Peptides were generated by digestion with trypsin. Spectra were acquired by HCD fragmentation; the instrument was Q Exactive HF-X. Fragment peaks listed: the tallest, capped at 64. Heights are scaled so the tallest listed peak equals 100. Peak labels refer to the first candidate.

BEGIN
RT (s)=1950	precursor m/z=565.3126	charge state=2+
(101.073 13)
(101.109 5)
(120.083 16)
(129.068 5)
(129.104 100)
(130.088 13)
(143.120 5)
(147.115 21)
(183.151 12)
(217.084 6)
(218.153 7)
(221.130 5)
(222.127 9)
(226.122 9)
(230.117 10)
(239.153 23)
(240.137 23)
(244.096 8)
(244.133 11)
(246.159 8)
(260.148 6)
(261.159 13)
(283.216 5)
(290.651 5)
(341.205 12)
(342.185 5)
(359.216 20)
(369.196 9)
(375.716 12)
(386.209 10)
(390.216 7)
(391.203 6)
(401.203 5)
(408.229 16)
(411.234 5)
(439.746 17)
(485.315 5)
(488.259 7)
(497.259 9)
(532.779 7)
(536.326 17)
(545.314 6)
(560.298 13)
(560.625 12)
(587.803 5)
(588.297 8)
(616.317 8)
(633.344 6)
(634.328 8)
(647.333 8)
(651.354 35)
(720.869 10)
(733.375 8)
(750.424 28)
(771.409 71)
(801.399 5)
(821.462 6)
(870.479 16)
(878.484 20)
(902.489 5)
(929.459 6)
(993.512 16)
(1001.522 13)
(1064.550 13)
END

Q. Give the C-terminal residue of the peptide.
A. R (arginine).

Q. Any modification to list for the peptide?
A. No reportable modification.

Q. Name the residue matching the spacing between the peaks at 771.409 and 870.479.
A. The match is valine (V): gap 99.070, residue mass 99.068.

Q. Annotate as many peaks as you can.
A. [(246.159, "y2 +AR"), (545.314, "y5 +GIE"), (771.409, "y7 +PE"), (386.209, "y7++"), (870.479, "y8 +V"), (1001.522, "y9 +M"), (260.148, "b2 +KM"), (359.216, "b3 +V"), (341.205, "b3-H2O"), (342.185, "b3-NH3"), (101.109, "a1")]

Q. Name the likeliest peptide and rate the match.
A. KMVPEGIEAR
ID confidence: 99%
Probable co-eluting peptide: QKFTQADGAVDKFNK (3+), giving y1 147.115, y2 261.159, y3 408.229, y4 536.326, b5 633.344, y5 651.354, y6 750.424, y7 821.462, y8 878.484, y9 993.512, y10 1064.550